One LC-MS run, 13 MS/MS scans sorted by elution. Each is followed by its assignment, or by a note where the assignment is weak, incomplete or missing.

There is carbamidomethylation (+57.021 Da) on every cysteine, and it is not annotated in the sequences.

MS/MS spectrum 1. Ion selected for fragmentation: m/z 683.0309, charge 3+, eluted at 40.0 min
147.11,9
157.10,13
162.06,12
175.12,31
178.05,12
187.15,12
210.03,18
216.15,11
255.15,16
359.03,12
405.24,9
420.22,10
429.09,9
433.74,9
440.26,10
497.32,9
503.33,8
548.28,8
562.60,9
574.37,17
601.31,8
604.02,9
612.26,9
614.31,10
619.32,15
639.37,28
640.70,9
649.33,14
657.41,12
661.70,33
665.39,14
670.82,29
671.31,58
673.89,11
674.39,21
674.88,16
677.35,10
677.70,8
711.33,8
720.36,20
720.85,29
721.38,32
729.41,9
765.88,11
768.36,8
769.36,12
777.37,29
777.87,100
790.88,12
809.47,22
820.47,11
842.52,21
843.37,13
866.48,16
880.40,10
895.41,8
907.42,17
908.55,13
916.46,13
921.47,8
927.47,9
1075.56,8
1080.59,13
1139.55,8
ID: LNRLPSAGVGDM[+15.9949]VM[+15.9949]ATVRK
Assignment confidence: 90%
Bond coverage: 8 of 18; Protein match: 60S ribosomal protein L23 (Esi_0174_0048, D8LGN4)
Ions assigned: prec-CH4SO³⁺ at 661.70, b8 at 809.47, y5 at 574.37, b11 at 1080.59, y6-CH4SO at 657.41, y7 at 820.47, b12²⁺ at 614.31, prec-NH3³⁺ at 677.35, y1 at 147.11, b4 at 497.32, b8²⁺ at 405.24, y10-CH4SO at 1075.56, y10 at 1139.55, y4 at 503.33

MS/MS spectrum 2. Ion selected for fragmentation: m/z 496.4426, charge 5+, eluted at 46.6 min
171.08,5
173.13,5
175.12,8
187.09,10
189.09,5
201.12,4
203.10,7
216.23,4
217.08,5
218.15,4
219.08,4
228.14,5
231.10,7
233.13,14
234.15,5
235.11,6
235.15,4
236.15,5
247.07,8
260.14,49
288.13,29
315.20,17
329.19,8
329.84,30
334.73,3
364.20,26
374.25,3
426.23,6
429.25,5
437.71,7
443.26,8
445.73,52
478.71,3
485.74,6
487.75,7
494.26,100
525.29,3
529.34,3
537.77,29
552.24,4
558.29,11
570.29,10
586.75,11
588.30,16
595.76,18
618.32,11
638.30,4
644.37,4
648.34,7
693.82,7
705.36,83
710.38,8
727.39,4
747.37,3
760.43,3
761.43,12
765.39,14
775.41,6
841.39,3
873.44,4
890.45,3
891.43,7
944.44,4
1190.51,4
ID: MDSEKHIDFSITSPYGQGRPGR
Assignment confidence: 99%
Bond coverage: 11 of 21; Protein match: Uncharacterized protein (Esi_0000_0368, D8LBC1)
Ions assigned: y9²⁺ at 494.26, y8²⁺ at 445.73, y9³⁺ at 329.84, y10²⁺ at 537.77, y7²⁺ at 364.20, b10²⁺ at 595.76, y11²⁺ at 588.30, b10-H2O²⁺ at 586.75, y1 at 175.12, b2 at 247.07, y3 at 329.19, b12-H2O²⁺ at 693.82, y9-NH3²⁺ at 485.74, internal FS at 235.11, internal TS at 189.09, internal SE at 217.08, internal TS-H2O at 171.08, internal SI-CO at 173.13, y8-NH3 at 873.44, a2 at 219.08, b10 at 1190.51, internal SI at 201.12, b8²⁺ at 478.71, y8 at 890.45, y5-NH3 at 525.29, b7 at 841.39
Probable second peptide in the scan: TWFDQPAK, 2+, precursor 496.75. Ions: y2 at 218.15, b2 at 288.13, y3 at 315.20, y4 at 443.26, y5 at 558.29, y6 at 705.36, y7 at 891.43

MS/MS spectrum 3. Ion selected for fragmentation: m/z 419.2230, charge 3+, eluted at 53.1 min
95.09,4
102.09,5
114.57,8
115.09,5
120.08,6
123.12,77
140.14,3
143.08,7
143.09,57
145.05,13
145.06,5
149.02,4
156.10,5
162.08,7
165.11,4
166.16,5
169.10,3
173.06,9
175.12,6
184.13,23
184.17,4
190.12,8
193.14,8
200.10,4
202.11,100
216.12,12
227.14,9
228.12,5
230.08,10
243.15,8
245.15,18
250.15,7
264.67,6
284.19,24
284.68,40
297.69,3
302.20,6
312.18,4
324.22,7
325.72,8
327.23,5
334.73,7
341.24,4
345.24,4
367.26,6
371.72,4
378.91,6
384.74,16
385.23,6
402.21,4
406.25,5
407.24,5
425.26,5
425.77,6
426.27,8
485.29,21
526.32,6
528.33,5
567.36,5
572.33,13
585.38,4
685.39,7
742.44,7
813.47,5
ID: DGGAAAAGIFLHR
Assignment confidence: 90%
Bond coverage: 8 of 12; Protein match: Mannuronan C-5-epimerase 4 (MEP4, D8LC73)
Ions assigned: y4 at 572.33, b3 at 230.08, b2 at 173.06, y6 at 742.44, y1 at 175.12, Imm-F at 120.08, a2 at 145.06, y3 at 425.26, y7 at 813.47, y7²⁺ at 407.24, y2 at 312.18, y6²⁺ at 371.72

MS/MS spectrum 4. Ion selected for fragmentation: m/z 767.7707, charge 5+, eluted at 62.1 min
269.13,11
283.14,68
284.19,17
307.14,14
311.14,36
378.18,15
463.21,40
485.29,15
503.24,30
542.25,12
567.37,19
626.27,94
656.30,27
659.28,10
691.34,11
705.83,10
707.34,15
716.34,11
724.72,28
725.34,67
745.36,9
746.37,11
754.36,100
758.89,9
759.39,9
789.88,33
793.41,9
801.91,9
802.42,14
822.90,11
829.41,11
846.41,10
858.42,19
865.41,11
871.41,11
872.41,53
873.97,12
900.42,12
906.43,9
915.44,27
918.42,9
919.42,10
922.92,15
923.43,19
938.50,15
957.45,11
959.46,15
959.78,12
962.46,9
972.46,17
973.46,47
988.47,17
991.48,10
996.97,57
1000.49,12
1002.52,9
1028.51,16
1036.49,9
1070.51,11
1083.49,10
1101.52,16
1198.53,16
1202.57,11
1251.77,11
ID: GASAFNAQVIVMNHPGQISNGYAPVLDCHTAHVACK
Assignment confidence: 90%
Bond coverage: 10 of 35; Protein match: Elongation factor 1-alpha (EEF1A2, D7FZS6)
Ions assigned: y13²⁺ at 754.36, y14²⁺ at 789.88, y13³⁺ at 503.24, y11²⁺ at 656.30, y3 at 378.18, y26³⁺ at 959.46, y2 at 307.14, y9²⁺ at 542.25, y15²⁺ at 871.41, b4-H2O at 269.13, b9 at 846.41, y9 at 1083.49, y12²⁺ at 705.83, y13-H2O²⁺ at 745.36, y8-NH3 at 906.43

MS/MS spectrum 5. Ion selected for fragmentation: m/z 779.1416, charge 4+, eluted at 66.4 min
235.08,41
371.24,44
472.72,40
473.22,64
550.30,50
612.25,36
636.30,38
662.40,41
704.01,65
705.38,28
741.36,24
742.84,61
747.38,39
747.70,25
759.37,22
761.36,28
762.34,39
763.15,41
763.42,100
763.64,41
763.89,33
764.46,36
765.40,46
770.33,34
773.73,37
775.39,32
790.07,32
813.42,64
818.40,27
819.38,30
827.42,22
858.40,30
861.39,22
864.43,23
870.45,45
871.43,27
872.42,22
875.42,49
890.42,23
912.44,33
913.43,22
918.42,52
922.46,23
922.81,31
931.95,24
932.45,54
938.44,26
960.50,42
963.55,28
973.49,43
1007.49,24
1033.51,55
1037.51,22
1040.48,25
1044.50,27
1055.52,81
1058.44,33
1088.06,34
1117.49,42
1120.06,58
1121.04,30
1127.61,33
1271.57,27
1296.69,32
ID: SM[+15.9949]NGVEIKPEM[+15.9949]VGHYLGEFSITYKPVR
Assignment confidence: 90%
Bond coverage: 9 of 26; Protein match: Ribosomal protein S15 (Esi_0033_0018, D7FXQ7)
Ions assigned: y19²⁺ at 1120.06, b8 at 875.42, y22³⁺ at 870.45, y3 at 371.24, y25³⁺ at 960.50, y5 at 662.40, b2 at 235.08, b14-H2O²⁺ at 762.34, y19-CH4SO²⁺ at 1088.06, y11 at 1296.69, b8-NH3 at 858.40, y12²⁺ at 705.38, y8 at 963.55, b23³⁺ at 872.42

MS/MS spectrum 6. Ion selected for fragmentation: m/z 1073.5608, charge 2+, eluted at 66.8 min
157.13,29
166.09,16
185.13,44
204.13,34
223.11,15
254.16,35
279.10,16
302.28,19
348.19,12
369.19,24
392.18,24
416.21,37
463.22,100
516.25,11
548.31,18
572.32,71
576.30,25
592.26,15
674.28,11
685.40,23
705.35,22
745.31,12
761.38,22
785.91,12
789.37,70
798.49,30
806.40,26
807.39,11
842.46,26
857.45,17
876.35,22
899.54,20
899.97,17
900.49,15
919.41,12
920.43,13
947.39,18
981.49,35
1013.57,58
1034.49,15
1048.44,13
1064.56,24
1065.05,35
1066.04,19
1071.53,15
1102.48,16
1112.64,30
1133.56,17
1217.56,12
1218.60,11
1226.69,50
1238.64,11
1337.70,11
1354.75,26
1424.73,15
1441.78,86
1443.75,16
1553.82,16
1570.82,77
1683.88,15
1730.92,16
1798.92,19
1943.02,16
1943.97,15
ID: ALYDIESQNVNTLIRPDGK
Assignment confidence: 99%
Bond coverage: 15 of 18; Protein match: Large ribosomal subunit protein uL23 N-terminal domain-containing protein (Esi_0184_0026, D7FP15)
Ions assigned: b4 at 463.22, y13 at 1441.78, y14 at 1570.82, y5 at 572.32, y9 at 1013.57, y11 at 1226.69, b2 at 185.13, y4 at 416.21, prec-NH3²⁺ at 1065.05, internal RP at 254.16, y17²⁺ at 981.49, y2 at 204.13, y7 at 798.49, y10 at 1112.64, a2 at 157.13, y15²⁺ at 842.46, y12 at 1354.75, b5 at 576.30, internal LYD at 392.18, internal RPD at 369.19, prec-H2O²⁺ at 1064.56, y6 at 685.40, b6 at 705.35, y8 at 899.54, y16 at 1798.92, y10-NH3²⁺ at 548.31, b10 at 1133.56, y16²⁺ at 899.97, b15-NH3²⁺ at 857.45, y14-NH3 at 1553.82, b15 at 1730.92, internal YD at 279.10, b17 at 1943.02, b9 at 1034.49, y13-NH3 at 1424.73, y17-H2O at 1943.97, y15 at 1683.88, b8 at 920.43, y14²⁺ at 785.91, b3 at 348.19, y12-NH3 at 1337.70

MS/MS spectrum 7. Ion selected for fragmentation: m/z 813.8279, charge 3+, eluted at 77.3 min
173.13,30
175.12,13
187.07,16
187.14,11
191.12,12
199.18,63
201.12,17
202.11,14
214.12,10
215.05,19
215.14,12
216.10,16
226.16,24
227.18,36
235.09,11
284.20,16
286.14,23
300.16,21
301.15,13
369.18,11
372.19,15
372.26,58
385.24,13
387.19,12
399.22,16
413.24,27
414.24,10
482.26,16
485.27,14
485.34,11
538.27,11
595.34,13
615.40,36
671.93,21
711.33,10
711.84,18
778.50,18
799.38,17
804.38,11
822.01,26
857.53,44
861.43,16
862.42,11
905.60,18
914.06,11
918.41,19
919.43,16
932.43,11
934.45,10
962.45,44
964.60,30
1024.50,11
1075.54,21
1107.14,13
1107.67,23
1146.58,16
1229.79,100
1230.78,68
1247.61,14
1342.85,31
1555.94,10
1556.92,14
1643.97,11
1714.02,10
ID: LLGEVTIASGGVLPNIHAVLLPKK
Assignment confidence: 99%
Bond coverage: 13 of 23
Ions assigned: y11 at 1229.79, a2 at 199.18, y3 at 372.26, y17²⁺ at 857.53, b2 at 227.18, y11²⁺ at 615.40, y12 at 1342.85, internal VT-CO at 173.13, y19²⁺ at 964.60, b4 at 413.24, y16²⁺ at 822.01, internal PK at 226.16, internal GEV at 286.14, internal LGE at 300.16, y12²⁺ at 671.93, y8 at 905.60, y15²⁺ at 778.50, internal VT at 201.12, internal ASG at 216.10, b3 at 284.20, internal LGEV at 399.22, internal GE at 187.07, b6-H2O at 595.34, y22²⁺ at 1107.14, internal SGGV at 301.15, a4 at 385.24, internal GEVT at 387.19, internal TI at 215.14, y18²⁺ at 914.06, internal TI-CO at 187.14, y4 at 485.34, internal GGV at 214.12, y17 at 1714.02, y15 at 1555.94

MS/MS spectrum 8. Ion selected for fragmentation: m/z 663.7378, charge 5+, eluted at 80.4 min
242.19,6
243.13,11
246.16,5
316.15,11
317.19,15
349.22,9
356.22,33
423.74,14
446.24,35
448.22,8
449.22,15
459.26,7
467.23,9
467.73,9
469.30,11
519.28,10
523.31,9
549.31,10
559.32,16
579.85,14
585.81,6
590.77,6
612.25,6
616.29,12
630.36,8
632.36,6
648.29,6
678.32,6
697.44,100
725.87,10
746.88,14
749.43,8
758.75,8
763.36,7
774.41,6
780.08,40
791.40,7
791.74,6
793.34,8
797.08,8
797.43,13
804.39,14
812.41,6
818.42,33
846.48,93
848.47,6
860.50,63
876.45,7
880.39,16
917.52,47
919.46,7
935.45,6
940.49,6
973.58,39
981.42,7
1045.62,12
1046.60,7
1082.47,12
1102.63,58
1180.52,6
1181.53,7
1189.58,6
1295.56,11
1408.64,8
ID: KASVDDFPMVVHLVSDEKEQLTSEALEAAR
Assignment confidence: 90%
Bond coverage: 9 of 29; Protein match: Uncharacterized protein (Esi_0148_0063, D8LFF2)
Ions assigned: y4 at 446.24, y5 at 559.32, y3 at 317.19, b6 at 616.29, y6 at 630.36, b7 at 763.36, b25³⁺ at 919.46, y11-H2O²⁺ at 585.81, b11 at 1189.58, b17²⁺ at 935.45, y2 at 246.16
Probable second peptide in the scan: TVDPM[+15.9949]TLKEWYDIKAPSIFQVR, 4+, precursor 664.10. Ions: b3 at 316.15, y4 at 549.31, y6 at 749.43, y7 at 846.48, y8 at 917.52, y9 at 1045.62

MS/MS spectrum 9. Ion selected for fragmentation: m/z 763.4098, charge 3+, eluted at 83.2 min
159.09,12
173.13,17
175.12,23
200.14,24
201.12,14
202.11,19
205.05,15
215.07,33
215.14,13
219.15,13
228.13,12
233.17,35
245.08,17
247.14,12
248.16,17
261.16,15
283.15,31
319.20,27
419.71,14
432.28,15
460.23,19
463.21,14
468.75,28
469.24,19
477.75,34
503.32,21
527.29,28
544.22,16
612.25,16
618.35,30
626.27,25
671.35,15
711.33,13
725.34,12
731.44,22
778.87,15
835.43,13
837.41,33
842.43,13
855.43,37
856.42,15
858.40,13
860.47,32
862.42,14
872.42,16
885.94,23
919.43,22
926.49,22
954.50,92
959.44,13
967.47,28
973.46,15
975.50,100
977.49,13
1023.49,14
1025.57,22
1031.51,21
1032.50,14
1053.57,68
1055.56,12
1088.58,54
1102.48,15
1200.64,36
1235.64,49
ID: LARENSPSVVFIDEIDAIATK
Assignment confidence: 99%
Bond coverage: 13 of 20; Protein match: AAA+ ATPase domain-containing protein (Esi_0079_0040, D7G6R8)
Ions assigned: y9 at 975.50, b9 at 954.50, b10 at 1053.57, y10 at 1088.58, y11 at 1235.64, b8 at 855.43, b11 at 1200.64, internal FI-CO at 233.17, b9²⁺ at 477.75, b8-H2O at 837.41, y8 at 860.47, y6 at 618.35, b10²⁺ at 527.29, b9-H2O²⁺ at 468.75, y3 at 319.20, y7 at 731.44, a10 at 1025.57, y5 at 503.32, b9-NH3²⁺ at 469.24, y2 at 248.16, internal DE at 245.08, internal FI at 261.16, b6 at 671.35, y4 at 432.28, internal VF-CO at 219.15, internal VF at 247.14

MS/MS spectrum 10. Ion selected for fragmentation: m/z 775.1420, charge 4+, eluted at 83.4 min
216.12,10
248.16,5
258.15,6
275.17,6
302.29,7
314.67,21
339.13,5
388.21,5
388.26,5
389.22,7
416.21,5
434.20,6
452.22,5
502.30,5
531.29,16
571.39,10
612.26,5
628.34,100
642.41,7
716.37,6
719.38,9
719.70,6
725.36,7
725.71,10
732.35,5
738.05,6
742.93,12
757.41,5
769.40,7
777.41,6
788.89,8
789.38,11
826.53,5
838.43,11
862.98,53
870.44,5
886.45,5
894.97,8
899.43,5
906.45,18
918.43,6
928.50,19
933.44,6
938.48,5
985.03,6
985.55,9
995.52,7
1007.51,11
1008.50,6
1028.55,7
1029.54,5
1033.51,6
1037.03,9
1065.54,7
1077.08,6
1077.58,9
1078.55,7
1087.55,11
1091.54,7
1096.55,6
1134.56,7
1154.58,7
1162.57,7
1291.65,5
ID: CDVDIR[+14.0157]KDLYGNIVLSGGTTMFPGIGER
Assignment confidence: 50%
Also possible: CDVDIRK[+14.0157]DLYGNIVLSGGTTMFPGIGER (40%)
Localization is not certain.
Protein match: Actin (ACT1, D7FQK6)
Ions assigned (top candidate): y6 at 628.34, y6²⁺ at 314.67, y8 at 906.45, y5 at 531.29, b14²⁺ at 838.43, b20-H2O²⁺ at 1087.55, y9 at 1007.51, b19-H2O²⁺ at 1037.03, b13²⁺ at 788.89, b15²⁺ at 894.97, b18²⁺ at 995.52, y22-NH3²⁺ at 1154.58, y10-NH3 at 1091.54, b20²⁺ at 1096.55, internal LSG at 258.15, b12²⁺ at 732.35, b15-NH3²⁺ at 886.45, b16²⁺ at 938.48, y7²⁺ at 388.21, y7-H2O at 757.41

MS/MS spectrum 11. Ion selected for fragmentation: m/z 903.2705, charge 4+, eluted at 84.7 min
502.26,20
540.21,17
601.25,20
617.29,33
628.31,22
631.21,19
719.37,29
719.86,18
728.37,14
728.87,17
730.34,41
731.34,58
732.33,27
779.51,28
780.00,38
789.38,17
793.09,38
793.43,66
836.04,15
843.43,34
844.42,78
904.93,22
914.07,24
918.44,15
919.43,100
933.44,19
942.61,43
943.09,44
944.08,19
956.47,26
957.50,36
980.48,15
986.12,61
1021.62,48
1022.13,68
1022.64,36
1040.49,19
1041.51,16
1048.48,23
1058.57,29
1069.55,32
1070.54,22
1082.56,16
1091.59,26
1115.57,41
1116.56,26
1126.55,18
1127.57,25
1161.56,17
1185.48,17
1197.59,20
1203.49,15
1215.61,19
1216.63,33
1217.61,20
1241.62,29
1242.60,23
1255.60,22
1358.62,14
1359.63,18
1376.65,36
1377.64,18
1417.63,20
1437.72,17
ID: NDEELNKLLGEVTIASGGVLPNIHAVLLPKKTVK
Assignment confidence: 90%
Bond coverage: 11 of 33
Ions assigned: y20²⁺+i at 1022.13, y19²⁺ at 986.12, y20²⁺ at 1021.62, y18²⁺ at 942.61, b9 at 1069.55, b13-H2O²⁺ at 719.37, y14²⁺ at 779.51, b8 at 956.47, y17²⁺ at 914.07, b11 at 1255.60, b11²⁺ at 628.31, b5 at 601.25, b13-NH3²⁺ at 719.86, b13-H2O at 1437.72, b13²⁺+i at 728.87, y15²⁺ at 836.04, b13²⁺ at 728.37

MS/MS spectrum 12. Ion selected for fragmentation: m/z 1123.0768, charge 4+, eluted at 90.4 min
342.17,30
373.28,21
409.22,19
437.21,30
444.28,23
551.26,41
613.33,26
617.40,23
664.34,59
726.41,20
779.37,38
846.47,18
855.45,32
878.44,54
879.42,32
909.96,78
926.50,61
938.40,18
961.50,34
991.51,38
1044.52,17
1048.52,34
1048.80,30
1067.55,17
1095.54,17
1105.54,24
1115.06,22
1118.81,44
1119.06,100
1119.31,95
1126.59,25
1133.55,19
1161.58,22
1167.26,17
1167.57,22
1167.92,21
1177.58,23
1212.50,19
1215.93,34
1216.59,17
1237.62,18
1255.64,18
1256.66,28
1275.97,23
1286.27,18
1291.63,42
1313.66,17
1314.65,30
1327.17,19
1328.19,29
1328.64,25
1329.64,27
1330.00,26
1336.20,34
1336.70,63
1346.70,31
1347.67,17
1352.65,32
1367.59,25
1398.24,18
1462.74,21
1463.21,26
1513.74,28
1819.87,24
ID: LGEHNIDVLEGNEQFINAAK[+14.0157]IITHPNFNGNTLDNDIMLIK
Assignment confidence: 90%
Bond coverage: 16 of 39; Protein match: Trypsin (P00761)
Ions assigned: prec-NH3⁴⁺+i at 1119.06, prec-NH3⁴⁺+2i at 1119.31, y16²⁺ at 909.96, b24²⁺+i at 1336.70, b6 at 664.34, b8 at 878.44, prec-NH3⁴⁺ at 1118.81, b12 at 1291.63, b5 at 551.26, b7 at 779.37, b9 at 991.51, b28³⁺ at 1048.52, b24²⁺ at 1336.20, y8 at 961.50, y12 at 1346.70, b4 at 437.21, b30³⁺ at 1105.54, y34³⁺ at 1275.97, b11 at 1177.58, y5 at 617.40, y3 at 373.28, b24-H2O²⁺ at 1327.17, a4 at 409.22, y7 at 846.47, y33³⁺ at 1237.62, b29³⁺ at 1067.55, b20-NH3²⁺ at 1095.54, y35³⁺ at 1313.66

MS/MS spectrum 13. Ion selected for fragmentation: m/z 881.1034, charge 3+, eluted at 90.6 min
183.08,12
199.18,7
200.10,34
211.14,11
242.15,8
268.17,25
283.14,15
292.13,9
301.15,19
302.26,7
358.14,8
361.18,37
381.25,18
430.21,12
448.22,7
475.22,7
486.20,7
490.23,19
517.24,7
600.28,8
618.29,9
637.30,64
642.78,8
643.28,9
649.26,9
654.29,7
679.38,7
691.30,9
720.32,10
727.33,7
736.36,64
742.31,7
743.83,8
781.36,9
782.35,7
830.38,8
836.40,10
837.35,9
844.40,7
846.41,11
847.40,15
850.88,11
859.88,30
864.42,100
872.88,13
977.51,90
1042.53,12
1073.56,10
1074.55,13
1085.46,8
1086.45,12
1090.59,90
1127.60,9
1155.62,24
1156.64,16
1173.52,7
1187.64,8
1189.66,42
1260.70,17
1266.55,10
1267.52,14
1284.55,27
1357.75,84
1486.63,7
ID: AQTFSTYQDNQPAVLIQVFEGER
Assignment confidence: 99%
Bond coverage: 13 of 22; Protein match: Molecular chaperones GRP78/BiP/KAR2, HSP70 superfamily (HSP, D7FQC8)
Ions assigned: y7 at 864.42, y9 at 1090.59, y8 at 977.51, y12 at 1357.75, y6 at 736.36, y5 at 637.30, y10 at 1189.66, y3 at 361.18, b2 at 200.10, b11 at 1284.55, internal PAV at 268.17, y4 at 490.23, b3 at 301.15, internal PAVL at 381.25, y11 at 1260.70, y7-NH3 at 847.40, b3-H2O at 283.14, b11-NH3 at 1267.52, b4-H2O at 430.21, b2-NH3 at 183.08, y7-H2O at 846.41, y9-NH3 at 1073.56, b11-H2O at 1266.55, internal YQ at 292.13, b6-H2O at 618.29, b7-H2O at 781.36, internal IQ at 242.15, internal QDN at 358.14, y12²⁺ at 679.38, b4 at 448.22, internal QDNQ at 486.20, b5-H2O at 517.24

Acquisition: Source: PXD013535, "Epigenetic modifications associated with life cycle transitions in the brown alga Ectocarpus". Origin (species): Ectocarpus siliculosus. Recorded for this sample: strain: Ec32; material: histones from isolated nuclei; extract: acid-extracted histones, SDS-PAGE gel band, protease digest. The peptides come from proteins digested with trypsin. Acquired on Q Exactive HF-X with HCD.